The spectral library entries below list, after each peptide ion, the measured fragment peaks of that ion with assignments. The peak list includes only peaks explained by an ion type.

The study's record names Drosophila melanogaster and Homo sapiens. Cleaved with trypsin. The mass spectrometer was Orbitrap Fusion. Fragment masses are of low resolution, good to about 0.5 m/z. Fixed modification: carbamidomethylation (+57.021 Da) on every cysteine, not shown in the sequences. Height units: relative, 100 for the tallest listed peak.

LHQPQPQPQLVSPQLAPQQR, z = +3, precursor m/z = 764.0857
251.1[25] b2
379.1[42] b3
469.2[53] y8++
527.5[23] b9++
528.2[90] y4
529.3[30] y4 isotope
584.1[23] b10++
599.2[45] y5
600.2[20] y5 isotope
604.2[35] b5
712.2[43] y6
713.2[20] y6 isotope
731.4[22] y13++
829.3[54] b7
830.3[28] b7 isotope
937.4[100] y8
938.4[56] y8 isotope
1024.4[65] y9
1025.3[49] y9 isotope
1123.4[25] y10
Probability: 99%

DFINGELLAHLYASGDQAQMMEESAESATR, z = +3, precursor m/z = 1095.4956
120.0[25] Imm-F
136.1[22] Imm-Y
175.0[23] y1
235.0[65] a2
263.1[59] b2
276.1[21] y2
434.1[62] y4
435.2[23] y4 isotope
563.1[55] y5
634.2[37] y6
659.1[21] b6-NH3
721.2[83] y7
722.2[27] y7 isotope
801.2[20] b15++
850.2[53] y8
945.5[25] a9
949.9[50] y18++
958.5[48] b18++
962.2[20] y9-NH3
979.3[70] y9
1089.7[34] precursor-H2O+++
1110.4[100] y10 or b10
1156.7[27] y21++
1241.4[34] y11
Probability: 99%